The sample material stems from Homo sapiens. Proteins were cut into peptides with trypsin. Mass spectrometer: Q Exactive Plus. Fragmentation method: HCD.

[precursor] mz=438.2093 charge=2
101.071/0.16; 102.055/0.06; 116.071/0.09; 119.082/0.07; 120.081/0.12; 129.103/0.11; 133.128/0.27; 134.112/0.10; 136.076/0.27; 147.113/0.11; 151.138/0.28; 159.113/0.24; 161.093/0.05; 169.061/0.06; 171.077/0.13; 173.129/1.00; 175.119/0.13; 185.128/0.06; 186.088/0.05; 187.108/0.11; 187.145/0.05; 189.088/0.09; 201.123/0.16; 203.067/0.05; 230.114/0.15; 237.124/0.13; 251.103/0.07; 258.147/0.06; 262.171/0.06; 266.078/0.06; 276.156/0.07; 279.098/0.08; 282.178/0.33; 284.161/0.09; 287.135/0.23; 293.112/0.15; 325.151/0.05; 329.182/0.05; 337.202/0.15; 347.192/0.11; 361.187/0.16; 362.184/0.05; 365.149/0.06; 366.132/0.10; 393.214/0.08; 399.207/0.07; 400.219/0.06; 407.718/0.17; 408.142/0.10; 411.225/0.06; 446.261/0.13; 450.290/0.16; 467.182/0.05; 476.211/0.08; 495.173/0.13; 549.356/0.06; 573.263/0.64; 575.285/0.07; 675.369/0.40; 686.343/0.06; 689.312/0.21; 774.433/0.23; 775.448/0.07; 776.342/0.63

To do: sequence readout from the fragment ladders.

The precursor ion (m/z 438.2093, charge 2+) has a neutral mass of 874.404 Da.

Starting from water plus a proton (19.018), the y series reads from the C-terminus:
y1 151.138: +132.120 = K(+4.03)
y2 282.178: +131.040 = M
y3 411.225: +129.047 = E
y5 689.312: +278.087 = possibly D + Y, or M + M(+15.99)
y6 776.342: +87.030 = S
Going from the last y ion to the whole peptide (MH+): 99.07 = V

Result: VS(278.087 Da)EMK[Label:2H(4)], incomplete where a mass is shown.

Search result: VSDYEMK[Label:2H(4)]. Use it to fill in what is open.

278.087 Da is DY, whose residues add up to 278.090.
The whole peptide comes to 874.404 Da, against 874.404 measured.

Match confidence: high
Assignments: 102.06: immonium E | 133.13: y1-H2O | 134.11: y1-NH3 | 136.08: immonium Y | 151.14: y1 | 159.11: a2 | 187.11: b2 | 282.18: y2 | 366.13: internal SDY | 393.21: y3-H2O | 408.14: internal DYE | 411.23: y3 | 495.17: internal SDYE | 689.31: y5 | 776.34: y6